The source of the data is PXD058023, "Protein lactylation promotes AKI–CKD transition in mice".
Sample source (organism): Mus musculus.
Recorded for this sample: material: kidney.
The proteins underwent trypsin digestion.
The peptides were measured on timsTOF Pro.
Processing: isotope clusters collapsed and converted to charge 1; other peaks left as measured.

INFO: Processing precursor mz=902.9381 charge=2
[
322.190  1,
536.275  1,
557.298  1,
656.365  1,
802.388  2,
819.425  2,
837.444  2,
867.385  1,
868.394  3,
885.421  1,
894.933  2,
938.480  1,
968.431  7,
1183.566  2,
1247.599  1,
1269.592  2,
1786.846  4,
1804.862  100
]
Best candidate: TTGLYSK[hydroxyisobutyryl]TSDDEVFR, low
Annotation:
1804.862 → precursor+
968.431 → y8+
1269.592 → y10+
819.425 → b7-H2O+
837.444 → b7+
938.480 → b8+
867.385 → y7+
536.275 → b5+
322.190 → y2+